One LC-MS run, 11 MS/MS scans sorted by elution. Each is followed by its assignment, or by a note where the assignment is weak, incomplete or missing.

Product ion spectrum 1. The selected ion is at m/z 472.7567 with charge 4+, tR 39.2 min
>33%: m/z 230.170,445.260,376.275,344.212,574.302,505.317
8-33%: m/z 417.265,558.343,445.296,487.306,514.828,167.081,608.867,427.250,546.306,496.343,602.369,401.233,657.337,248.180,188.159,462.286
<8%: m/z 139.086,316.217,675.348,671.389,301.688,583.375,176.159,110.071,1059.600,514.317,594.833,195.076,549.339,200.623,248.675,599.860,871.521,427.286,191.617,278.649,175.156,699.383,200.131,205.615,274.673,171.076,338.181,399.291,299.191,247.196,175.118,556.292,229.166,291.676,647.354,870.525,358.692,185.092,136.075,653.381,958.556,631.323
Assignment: [+229.1629]-NTETSK[+229.1629]S[+79.9663]PEK[+229.1629] (98%)
Monoisotopic mass: 1886.9959 Da
Precursor mass error: +0.9 ppm
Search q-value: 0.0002
Observed mass: 1886.998 Da
Fragment matches: 376.275 (y_1) | 505.317 (y_2) | 602.369 (y_3) | 301.688 (y_3++) | 344.212 (b_1) | 445.260 (b_2) | 574.302 (b_3) | 675.348 (b_4) | 487.306 (y_2-H2O) | 671.389 (y_4-H3PO4) | 514.828 (y_5-H3PO4++) | 558.343 (y_6-H3PO4++) | 608.867 (y_7-H3PO4++) | 427.250 (b_2-H2O) | 556.292 (b_3-H2O) | 657.337 (b_4-H2O) | 594.833 (b_7-H3PO4++) | 316.217 (a_1) | 417.265 (a_2) | 546.306 (a_3) | 647.354 (a_4) | 427.286 (int SK[+229.1629]-H2O) | 445.296 (int SK[+229.1629]) | 230.170 (whole tag)

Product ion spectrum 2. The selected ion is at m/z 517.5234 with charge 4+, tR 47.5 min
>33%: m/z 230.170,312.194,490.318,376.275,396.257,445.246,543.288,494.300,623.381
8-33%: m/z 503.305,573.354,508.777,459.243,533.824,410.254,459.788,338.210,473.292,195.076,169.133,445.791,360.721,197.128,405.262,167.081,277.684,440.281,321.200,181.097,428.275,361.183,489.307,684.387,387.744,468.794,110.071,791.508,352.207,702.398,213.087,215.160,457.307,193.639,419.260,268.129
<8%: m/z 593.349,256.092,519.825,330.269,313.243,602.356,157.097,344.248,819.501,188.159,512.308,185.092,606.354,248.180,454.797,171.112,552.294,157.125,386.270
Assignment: [+229.1629]-RAPS[+79.9663]PVVSPTEM[+15.9949]NK[+229.1629] (99%)
Monoisotopic mass: 2066.0637 Da
Precursor mass error: +0.4 ppm
Observed mass: 2066.064 Da
Fragment matches: 376.275 (y_1) | 490.318 (y_2) | 386.270 (b_1) | 193.639 (b_1++) | 457.307 (b_2) | 277.684 (b_3++) | 361.183 (b_4++) | 459.243 (b_6++) | 508.777 (b_7++) | 552.294 (b_8++) | 473.292 (y_2-NH3) | 573.354 (y_3-CH4SO) | 702.398 (y_4-CH4SO) | 440.281 (b_2-NH3) | 623.381 (b_4-H3PO4) | 312.194 (b_4-H3PO4++) | 360.721 (b_5-H3PO4++) | 819.501 (b_6-H3PO4) | 410.254 (b_6-H3PO4++) | 459.788 (b_7-H3PO4++) | 503.305 (b_8-H3PO4++) | 543.288 (b_8-H2O++) | 602.356 (b_10-H3PO4++) | 157.097 (int SP-CO) | 167.081 (int SP-H2O) | 169.133 (int PV-CO) | 185.092 (int SP) | 197.128 (int PV) | 230.170 (whole tag)

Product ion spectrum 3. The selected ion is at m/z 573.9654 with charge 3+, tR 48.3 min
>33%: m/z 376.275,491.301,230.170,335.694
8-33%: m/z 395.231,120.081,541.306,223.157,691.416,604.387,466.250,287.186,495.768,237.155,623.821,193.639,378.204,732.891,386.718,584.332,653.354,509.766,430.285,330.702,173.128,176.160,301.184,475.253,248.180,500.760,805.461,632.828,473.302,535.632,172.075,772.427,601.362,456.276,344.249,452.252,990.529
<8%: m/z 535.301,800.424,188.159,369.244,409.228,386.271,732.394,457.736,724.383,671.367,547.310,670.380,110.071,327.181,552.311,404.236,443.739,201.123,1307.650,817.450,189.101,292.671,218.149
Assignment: [+229.1629]-RSQS[+79.9663]FNSIDK[+229.1629] (99%)
Monoisotopic mass: 1718.8758 Da
Precursor mass error: -0.9 ppm
Observed mass: 1718.874 Da
Fragment matches: 376.275 (y_1) | 491.301 (y_2) | 604.387 (y_3) | 691.416 (y_4) | 805.461 (y_5) | 386.271 (b_1) | 193.639 (b_1++) | 473.302 (b_2) | 237.155 (b_2++) | 601.362 (b_3) | 301.184 (b_3++) | 456.276 (b_2-NH3) | 584.332 (b_3-NH3) | 292.671 (b_3-NH3++) | 670.380 (b_4-H3PO4) | 335.694 (b_4-H3PO4++) | 817.450 (b_5-H3PO4) | 409.228 (b_5-H3PO4++) | 466.250 (b_6-H3PO4++) | 509.766 (b_7-H3PO4++) | 623.821 (b_9-H3PO4++) | 541.306 (p-H3PO4+++) | 173.128 (int SI-CO) | 201.123 (int SI) | 120.081 (imm(F)) | 230.170 (whole tag)

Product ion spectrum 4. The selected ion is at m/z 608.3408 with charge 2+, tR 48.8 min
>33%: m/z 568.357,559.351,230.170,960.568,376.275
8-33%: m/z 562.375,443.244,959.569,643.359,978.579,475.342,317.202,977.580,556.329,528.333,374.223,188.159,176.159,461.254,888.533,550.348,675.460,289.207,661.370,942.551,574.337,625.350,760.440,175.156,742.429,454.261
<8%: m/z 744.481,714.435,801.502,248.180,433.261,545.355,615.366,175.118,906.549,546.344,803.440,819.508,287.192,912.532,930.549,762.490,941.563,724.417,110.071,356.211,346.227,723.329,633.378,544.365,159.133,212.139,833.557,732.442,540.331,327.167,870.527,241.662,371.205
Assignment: [+229.1629]-SGS[+79.9663]ISVK[+229.1629] (95%)
Monoisotopic mass: 1214.6677 Da
Precursor mass error: -0.6 ppm
Observed mass: 1214.667 Da
Fragment matches: 376.275 (y_1) | 475.342 (y_2) | 562.375 (y_3) | 675.460 (y_4) | 317.202 (b_1) | 374.223 (b_2) | 544.365 (y_3-H2O) | 744.481 (y_5-H3PO4) | 801.502 (y_6-H3PO4) | 356.211 (b_2-H2O) | 443.244 (b_3-H3PO4) | 556.329 (b_4-H3PO4) | 643.359 (b_5-H3PO4) | 723.329 (b_5-H2O) | 742.429 (b_6-H3PO4) | 289.207 (a_1) | 346.227 (a_2) | 559.351 (p-H3PO4++) | 230.170 (whole tag)

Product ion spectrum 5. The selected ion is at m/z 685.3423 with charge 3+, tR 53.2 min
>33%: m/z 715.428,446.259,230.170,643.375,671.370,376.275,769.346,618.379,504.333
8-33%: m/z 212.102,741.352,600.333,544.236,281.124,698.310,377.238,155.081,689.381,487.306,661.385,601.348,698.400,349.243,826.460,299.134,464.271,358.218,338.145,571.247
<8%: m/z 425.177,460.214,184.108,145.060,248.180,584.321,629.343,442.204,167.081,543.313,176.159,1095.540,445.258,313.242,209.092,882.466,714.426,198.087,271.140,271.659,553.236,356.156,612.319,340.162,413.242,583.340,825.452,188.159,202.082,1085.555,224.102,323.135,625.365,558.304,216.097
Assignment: [+229.1629]-FS[+79.9663]PGAPGGSGSQPNQK[+229.1629] (99%)
Monoisotopic mass: 2053.0036 Da
Precursor mass error: +0.7 ppm
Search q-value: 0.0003
Observed mass: 2053.005 Da
Fragment matches: 376.275 (y_1) | 504.333 (y_2) | 618.379 (y_3) | 715.428 (y_4) | 358.218 (y_4++) | 377.238 (b_1) | 544.236 (b_2) | 698.310 (b_4) | 769.346 (b_5) | 487.306 (y_2-NH3) | 601.348 (y_3-NH3) | 698.400 (y_4-NH3) | 826.460 (y_5-NH3) | 446.259 (b_2-H3PO4) | 543.313 (b_3-H3PO4) | 600.333 (b_4-H3PO4) | 671.370 (b_5-H3PO4) | 882.466 (b_8-H3PO4) | 349.243 (a_1) | 741.352 (a_5) | 145.060 (int GS) | 155.081 (int PG) | 184.108 (int PN-CO) | 198.087 (int SQ-H2O) | 202.082 (int GGS) | 212.102 (int PN) | 216.097 (int SQ) | 299.134 (int PGGS) | 340.162 (int QPN) | 356.156 (int PGGSG) | 230.170 (whole tag)

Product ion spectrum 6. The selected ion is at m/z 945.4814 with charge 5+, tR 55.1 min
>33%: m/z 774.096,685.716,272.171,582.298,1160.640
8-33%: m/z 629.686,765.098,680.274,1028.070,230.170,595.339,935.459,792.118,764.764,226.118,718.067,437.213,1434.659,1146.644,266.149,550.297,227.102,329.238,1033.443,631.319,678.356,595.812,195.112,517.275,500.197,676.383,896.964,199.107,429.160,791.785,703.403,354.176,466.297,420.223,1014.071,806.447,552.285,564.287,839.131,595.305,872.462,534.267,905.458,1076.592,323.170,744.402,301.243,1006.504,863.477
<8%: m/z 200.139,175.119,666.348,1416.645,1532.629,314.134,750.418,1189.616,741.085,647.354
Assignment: [+229.1629]-VHEPPREDAAPTK[+229.1629]PAPPAPPPPQNLQPESDAPQQPGSS[+79.9663]PR (80%); alternatively [+229.1629]-VHEPPREDAAPTK[+229.1629]PAPPAPPPPQNLQPESDAPQQPGS[+79.9663]SPR (5%)
Localization is not certain.
Observed mass: 4722.371 Da
Fragment matches (top candidate): 175.119 (y_1) | 272.171 (y_2) | 680.274 (y_6) | 1033.443 (y_9) | 1532.629 (y_14) | 329.238 (b_1) | 466.297 (b_2) | 595.339 (b_3) | 1189.616 (b_8) | 595.305 (b_8++) | 666.348 (b_10++) | 629.686 (b_13+++) | 1028.070 (b_15++) | 685.716 (b_15+++) | 1076.592 (b_16++) | 718.067 (b_16+++) | 750.418 (b_17+++) | 1160.640 (b_18++) | 774.096 (b_18+++) | 806.447 (b_19+++) | 582.298 (y_6-H3PO4) | 935.459 (y_9-H3PO4) | 1006.504 (y_10-H3PO4) | 1434.659 (y_14-H3PO4) | 301.243 (a_1) | 195.112 (int PP) | 199.107 (int PT) | 226.118 (int PQ) | 227.102 (int EP) | 266.149 (int PAP) | 314.134 (int PES) | 323.170 (int PPQ) | 354.176 (int PQQ) | 420.223 (int PPPQ) | 429.160 (int PESD) | 437.213 (int PPQN) | 500.197 (int PESDA) | 517.275 (int PPPPQ) | 534.267 (int PPPQN) | 550.297 (int PPQNL) | 631.319 (int PPPPQN) | 647.354 (int PPPQNL) | 678.356 (int PPQNLQ) | 230.170 (whole tag)

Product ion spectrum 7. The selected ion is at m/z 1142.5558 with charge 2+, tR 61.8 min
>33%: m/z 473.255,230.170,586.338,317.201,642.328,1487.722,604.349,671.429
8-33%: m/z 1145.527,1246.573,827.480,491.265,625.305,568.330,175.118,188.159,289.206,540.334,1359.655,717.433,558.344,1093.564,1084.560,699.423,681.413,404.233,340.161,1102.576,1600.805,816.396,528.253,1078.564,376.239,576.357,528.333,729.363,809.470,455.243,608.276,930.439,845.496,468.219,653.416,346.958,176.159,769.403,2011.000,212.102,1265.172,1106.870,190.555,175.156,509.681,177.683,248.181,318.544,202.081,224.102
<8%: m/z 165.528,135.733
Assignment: [+229.1629]-SSS[+79.9663]LIQLTSQNSSPNQQR (70%); alternatively [+229.1629]-SSSLIQLT[+79.9663]SQNSSPNQQR (30%)
Localization is not certain.
Observed mass: 2283.097 Da
Fragment matches (top candidate): 175.118 (y_1) | 642.328 (y_5) | 729.363 (y_6) | 816.396 (y_7) | 930.439 (y_8) | 1145.527 (y_10) | 1246.573 (y_11) | 1359.655 (y_12) | 1487.722 (y_13) | 1600.805 (y_14) | 317.201 (b_1) | 404.233 (b_2) | 528.253 (y_4-NH3) | 625.305 (y_5-NH3) | 473.255 (b_3-H3PO4) | 586.338 (b_4-H3PO4) | 699.423 (b_5-H3PO4) | 827.480 (b_6-H3PO4) | 289.206 (a_1) | 376.239 (a_2) | 1093.564 (p-H3PO4++) | 202.081 (int NS) | 212.102 (int PN) | 340.161 (int PNQ) | 468.219 (int PNQQ) | 230.170 (whole tag)

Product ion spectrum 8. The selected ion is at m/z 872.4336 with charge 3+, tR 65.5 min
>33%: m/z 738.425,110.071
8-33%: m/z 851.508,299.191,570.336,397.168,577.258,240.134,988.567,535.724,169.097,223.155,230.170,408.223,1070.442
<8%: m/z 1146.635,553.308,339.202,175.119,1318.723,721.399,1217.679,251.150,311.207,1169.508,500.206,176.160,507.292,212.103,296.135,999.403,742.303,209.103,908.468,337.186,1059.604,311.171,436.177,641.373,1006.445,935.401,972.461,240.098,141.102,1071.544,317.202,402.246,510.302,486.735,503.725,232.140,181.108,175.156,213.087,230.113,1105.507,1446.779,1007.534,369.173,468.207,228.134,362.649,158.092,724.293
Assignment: [+229.1629]-S[+79.9663]PTM[+15.9949]EQAVQTASAHLPAPAAVGR (99%)
Monoisotopic mass: 2614.2777 Da
Precursor mass error: +0.5 ppm
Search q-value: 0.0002
Observed mass: 2614.279 Da
Fragment matches: 175.119 (y_1) | 232.140 (y_2) | 402.246 (y_4) | 570.336 (y_6) | 641.373 (y_7) | 738.425 (y_8) | 851.508 (y_9) | 988.567 (y_10) | 1059.604 (y_11) | 1146.635 (y_12) | 1217.679 (y_13) | 1318.723 (y_14) | 1446.779 (y_15) | 397.168 (b_1) | 742.303 (b_4) | 999.403 (b_6) | 1070.442 (b_7) | 1169.508 (b_8) | 158.092 (y_1-NH3) | 553.308 (y_6-NH3) | 721.399 (y_8-NH3) | 577.258 (b_3-H2O) | 724.293 (b_4-H2O) | 935.401 (b_6-CH4SO) | 972.461 (b_7-H3PO4) | 1006.445 (b_7-CH4SO) | 1105.507 (b_8-CH4SO) | 369.173 (a_1) | 141.102 (int PA-CO) | 169.097 (int PA) | 181.108 (int AH-CO) | 209.103 (int AH) | 212.103 (int QT-H2O) | 223.155 (int HL-CO) | 228.134 (int VQ) | 230.113 (int QT) | 240.134 (int APA) | 251.150 (int HL) | 296.135 (int SAH) | 311.171 (int APAA) | 337.186 (int PAPA) | 339.202 (int PAAV) | 408.223 (int PAPAA) | 507.292 (int PAPAAV) | 110.071 (imm(H)) | 230.170 (whole tag)

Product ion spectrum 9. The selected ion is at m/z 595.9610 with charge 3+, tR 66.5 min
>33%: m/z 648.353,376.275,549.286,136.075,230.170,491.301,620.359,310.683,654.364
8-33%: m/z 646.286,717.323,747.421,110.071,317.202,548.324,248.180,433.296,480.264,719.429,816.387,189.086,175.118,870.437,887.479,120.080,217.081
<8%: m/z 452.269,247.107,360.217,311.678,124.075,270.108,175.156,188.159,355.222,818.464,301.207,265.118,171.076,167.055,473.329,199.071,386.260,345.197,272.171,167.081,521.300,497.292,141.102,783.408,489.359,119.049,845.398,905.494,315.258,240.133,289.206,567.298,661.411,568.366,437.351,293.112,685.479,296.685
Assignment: [+229.1629]-SYS[+79.9663]VVASEYDK[+229.1629] (99%)
Monoisotopic mass: 1784.8639 Da
Precursor mass error: -1.6 ppm
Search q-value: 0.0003
Observed mass: 1784.861 Da
Fragment matches: 376.275 (y_1) | 491.301 (y_2) | 654.364 (y_3) | 783.408 (y_4) | 870.437 (y_5) | 317.202 (b_1) | 480.264 (b_2) | 845.398 (b_5) | 549.286 (b_3-H3PO4) | 648.353 (b_4-H3PO4) | 747.421 (b_5-H3PO4) | 818.464 (b_6-H3PO4) | 905.494 (b_7-H3PO4) | 289.206 (a_1) | 452.269 (a_2) | 189.086 (int SE-CO) | 199.071 (int SE-H2O) | 217.081 (int SE) | 265.118 (int EY-CO) | 293.112 (int EY) | 136.075 (imm(Y)) | 230.170 (whole tag)

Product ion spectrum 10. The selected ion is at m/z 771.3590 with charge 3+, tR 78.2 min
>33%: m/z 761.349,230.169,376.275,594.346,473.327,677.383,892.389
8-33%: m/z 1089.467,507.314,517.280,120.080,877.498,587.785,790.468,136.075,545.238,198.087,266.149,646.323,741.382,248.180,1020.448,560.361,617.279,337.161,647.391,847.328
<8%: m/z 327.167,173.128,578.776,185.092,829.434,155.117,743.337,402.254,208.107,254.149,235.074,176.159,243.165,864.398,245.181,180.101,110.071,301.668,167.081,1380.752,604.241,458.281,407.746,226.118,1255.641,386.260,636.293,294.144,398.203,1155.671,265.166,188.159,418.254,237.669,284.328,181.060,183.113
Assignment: [+229.1629]-ATDEDMQS[+79.9663]LASLM[+15.9949]SMK[+229.1629] (95%); alternatively [+229.1629]-ATDEDMQSLAS[+79.9663]LM[+15.9949]SMK[+229.1629] (5%)
Localization is not certain.
Monoisotopic mass: 2311.0553 Da
Precursor mass error: -0.0 ppm
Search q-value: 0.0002
Observed mass: 2311.055 Da
Fragment matches (top candidate): 376.275 (y_1) | 507.314 (y_2) | 594.346 (y_3) | 741.382 (y_4) | 402.254 (b_2) | 517.280 (b_3) | 646.323 (b_4) | 761.349 (b_5) | 892.389 (b_6) | 1020.448 (b_7) | 677.383 (y_4-CH4SO) | 790.468 (y_5-CH4SO) | 877.498 (y_6-CH4SO) | 743.337 (b_5-H2O) | 1089.467 (b_8-H3PO4) | 864.398 (a_6) | 235.074 (int M[+15.9949]S) | 230.169 (whole tag)

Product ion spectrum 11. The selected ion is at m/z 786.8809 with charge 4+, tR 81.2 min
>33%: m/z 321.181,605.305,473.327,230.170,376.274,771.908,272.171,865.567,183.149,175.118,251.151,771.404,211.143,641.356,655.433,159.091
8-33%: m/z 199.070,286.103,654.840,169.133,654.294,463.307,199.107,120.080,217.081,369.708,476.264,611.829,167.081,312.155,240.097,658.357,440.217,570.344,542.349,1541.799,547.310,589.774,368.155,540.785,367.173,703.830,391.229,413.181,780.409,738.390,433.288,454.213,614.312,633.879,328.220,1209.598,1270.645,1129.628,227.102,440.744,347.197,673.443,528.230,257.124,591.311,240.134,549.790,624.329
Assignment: [+229.1629]-DRAS[+79.9663]PAAAEEVVPEWASC[+57.0215]LK[+229.1629]S[+79.9663]PR (90%); alternatively [+229.1629]-DRAS[+79.9663]PAAAEEVVPEWAS[+79.9663]C[+57.0215]LK[+229.1629]SPR (10%)
Localization is not certain.
Monoisotopic mass: 3143.4918 Da
Precursor mass error: +0.9 ppm
Observed mass: 3143.494 Da
Fragment matches (top candidate): 175.118 (y_1) | 272.171 (y_2) | 614.312 (y_8++) | 251.151 (b_2++) | 454.213 (b_6++) | 589.774 (b_9++) | 654.294 (b_10++) | 703.830 (b_11++) | 1129.628 (y_8-H3PO4) | 658.357 (y_9-H3PO4++) | 1541.799 (y_11-H3PO4) | 771.404 (y_11-H3PO4++) | 641.356 (b_4-H3PO4) | 321.181 (b_4-H3PO4++) | 369.708 (b_5-H3PO4++) | 440.744 (b_7-H3PO4++) | 476.264 (b_8-H3PO4++) | 540.785 (b_9-H3PO4++) | 1209.598 (b_10-H3PO4) | 605.305 (b_10-H3PO4++) | 654.840 (b_11-H3PO4++) | 240.134 (int PAA) | 413.181 (int PEW) | 440.217 (int PAAAE) | 159.091 (imm(W)) | 230.170 (whole tag) | 771.908 (y_11-H3PO4++ iso1)

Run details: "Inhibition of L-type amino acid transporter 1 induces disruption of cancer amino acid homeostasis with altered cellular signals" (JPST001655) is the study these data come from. The analysed material came from Homo sapiens. The sample: material: biliary tract cancer cells; strain: KKU-100; time: 30 min; extract: Fe(III)-IMAC phosphopeptide enrichment. Protein cleavage by trypsin. The data come from Q Exactive.